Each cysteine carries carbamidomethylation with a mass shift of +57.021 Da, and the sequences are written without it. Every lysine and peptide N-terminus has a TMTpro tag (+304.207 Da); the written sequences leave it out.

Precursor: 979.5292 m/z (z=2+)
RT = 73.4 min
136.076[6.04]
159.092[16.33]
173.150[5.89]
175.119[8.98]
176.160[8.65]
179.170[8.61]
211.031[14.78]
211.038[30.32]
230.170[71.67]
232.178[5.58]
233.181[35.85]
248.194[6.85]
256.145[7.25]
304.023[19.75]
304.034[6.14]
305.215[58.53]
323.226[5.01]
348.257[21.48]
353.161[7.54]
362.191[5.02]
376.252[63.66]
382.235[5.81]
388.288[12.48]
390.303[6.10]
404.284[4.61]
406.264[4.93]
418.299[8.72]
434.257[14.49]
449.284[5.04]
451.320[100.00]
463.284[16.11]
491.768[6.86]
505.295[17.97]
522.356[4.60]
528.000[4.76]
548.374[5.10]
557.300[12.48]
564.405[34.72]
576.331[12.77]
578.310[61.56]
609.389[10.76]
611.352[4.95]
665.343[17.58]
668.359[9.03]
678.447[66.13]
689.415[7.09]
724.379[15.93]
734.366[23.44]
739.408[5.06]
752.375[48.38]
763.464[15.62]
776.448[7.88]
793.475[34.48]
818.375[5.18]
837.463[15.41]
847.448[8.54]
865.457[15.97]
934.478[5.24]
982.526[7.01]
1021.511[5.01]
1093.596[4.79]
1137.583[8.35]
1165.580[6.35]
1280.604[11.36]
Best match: ASDSSINWN(+0.98)NLK
Estimated confidence: 99%
Other possibilities: none close
PTMs: deamidation on N9; Formula: C73[13C]14H138N18[15N]4O28; Monoisotopic mass: 1957.0402 Da; Mass error: +1.9 ppm; Observed mass: 1957.044 Da; Residues the ladder does not order: N7-W8
Assignments:
  159.092 imm(W)
  305.215 cleaved tag
  348.257 a1
  376.252 b1
  451.320 y1
  463.284 b2
  564.405 y2
  578.310 b3
  665.343 b4
  678.447 y3
  724.379 a5
  734.366 b5-H2O
  752.375 b5
  776.448 y4-NH3
  793.475 y4
  837.463 a6
  847.448 b6-H2O
  865.457 b6
  1093.596 y6
  1137.583 a8
  1165.580 b8
  1280.604 b9

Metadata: Species: Rattus norvegicus. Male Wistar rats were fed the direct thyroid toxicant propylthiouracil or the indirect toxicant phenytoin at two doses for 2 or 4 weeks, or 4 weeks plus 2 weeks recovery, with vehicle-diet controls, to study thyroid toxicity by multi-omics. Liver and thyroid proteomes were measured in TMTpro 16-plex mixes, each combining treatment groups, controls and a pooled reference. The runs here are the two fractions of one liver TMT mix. Sample details: strain: Wistar (RjHan:WI), male; material: liver; fraction: 1. The digest was prepared with trypsin. Mass spectrometer: Q Exactive HF. Fragmentation method: HCD.